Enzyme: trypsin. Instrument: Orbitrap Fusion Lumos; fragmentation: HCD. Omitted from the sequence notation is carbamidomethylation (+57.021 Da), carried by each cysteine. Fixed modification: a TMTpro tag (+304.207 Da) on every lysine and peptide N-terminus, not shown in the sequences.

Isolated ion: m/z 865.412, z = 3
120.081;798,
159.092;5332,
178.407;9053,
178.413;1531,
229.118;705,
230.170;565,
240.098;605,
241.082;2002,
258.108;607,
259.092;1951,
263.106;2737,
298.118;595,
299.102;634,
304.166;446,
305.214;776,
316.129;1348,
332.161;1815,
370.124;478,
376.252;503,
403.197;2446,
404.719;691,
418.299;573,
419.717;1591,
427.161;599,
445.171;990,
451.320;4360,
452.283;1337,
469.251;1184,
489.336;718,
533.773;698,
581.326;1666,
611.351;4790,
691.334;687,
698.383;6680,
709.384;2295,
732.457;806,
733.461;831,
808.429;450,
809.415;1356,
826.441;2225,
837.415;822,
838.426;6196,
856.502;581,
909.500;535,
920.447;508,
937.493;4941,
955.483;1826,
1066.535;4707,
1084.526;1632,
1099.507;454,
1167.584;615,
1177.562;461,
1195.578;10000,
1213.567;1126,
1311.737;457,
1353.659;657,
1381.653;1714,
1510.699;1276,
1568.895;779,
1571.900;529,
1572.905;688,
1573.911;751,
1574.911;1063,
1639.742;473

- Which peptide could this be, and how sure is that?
  FEQEVEEWEEEQSCK
Assignment confidence: high

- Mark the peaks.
  120.081 [imm F]; 159.092 [imm W]; 229.118 [int EV]; 240.098 [int EQ-H2O]; 241.082 [int EE-H2O]; 258.108 [int EQ]; 259.092 [int EE]; 298.118 [int EW-H2O]; 305.214 [whole tag]; 316.129 [int EW]; 404.719 [y_4-H2O^2]; 427.161 [int EEW-H2O]; 445.171 [int EEW]; 451.320 [y_1]; 452.283 [b_1]; 581.326 [b_2]; 611.351 [y_2]; 698.383 [y_3]; 709.384 [b_3]; 808.429 [y_4-H2O]; 809.415 [y_4-NH3]; 826.441 [y_4]; 838.426 [b_4]; 909.500 [a_5]; 937.493 [b_5]; 955.483 [y_5]; 1066.535 [b_6]; 1084.526 [y_6]; 1167.584 [a_7]; 1177.562 [b_7-H2O]; 1195.578 [b_7]; 1213.567 [y_7]; 1353.659 [a_8]; 1381.653 [b_8]; 1510.699 [b_9]; 1639.742 [b_10]

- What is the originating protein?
  Ubiquitin carboxyl-terminal hydrolase 28 (USP28, Q96RU2), residues 688 to 702.